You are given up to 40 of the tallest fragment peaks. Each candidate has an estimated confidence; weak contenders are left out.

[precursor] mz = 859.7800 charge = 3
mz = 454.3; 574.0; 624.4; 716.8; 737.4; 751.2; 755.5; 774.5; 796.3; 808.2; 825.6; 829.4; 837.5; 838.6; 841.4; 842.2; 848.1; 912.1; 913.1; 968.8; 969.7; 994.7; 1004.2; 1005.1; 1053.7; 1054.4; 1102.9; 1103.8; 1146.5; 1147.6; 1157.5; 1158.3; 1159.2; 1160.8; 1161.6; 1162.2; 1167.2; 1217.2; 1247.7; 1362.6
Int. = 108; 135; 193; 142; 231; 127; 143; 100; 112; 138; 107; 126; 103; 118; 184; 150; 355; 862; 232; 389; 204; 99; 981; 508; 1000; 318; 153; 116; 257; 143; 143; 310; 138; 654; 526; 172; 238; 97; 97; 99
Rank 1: EKDVVALPILHDTPGEMAQATDVK
Confidence in the match: 90%
Other possibilities: none in contention
PTMs: none | Molecular formula: C112H185N29O38S | Theoretical neutral mass: 2576.3156 Da | Precursor error: +1.0 ppm | Bond coverage: 9 of 23 | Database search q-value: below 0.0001 | Precursor neutral mass: 2576.318 Da | Residues the ladder does not order: E1-K2, P8-H11, P14-K24
Fragment matches: b4-H2O at 454.3, y11 2+ at 574.0, y12 2+ or b6-H2O at 624.4, b13 2+ at 716.8, b7-H2O at 737.4, b7 at 755.5, y17 2+ at 912.1, y18 2+ at 968.8, y19 2+ at 1004.2, y20 2+ at 1053.7, y21 2+ at 1102.9, y11 at 1146.5, y11 iso1 at 1147.6, y22 2+ at 1160.8, y12 at 1247.7, y13 at 1362.6

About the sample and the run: The study's record names Bathymodiolus thermophilus and Bathymodiolus azoricus. Sample conditions: material: gill tissue. Protein digestion was performed with trypsin. Fragment m/z values are accurate only to about 0.5.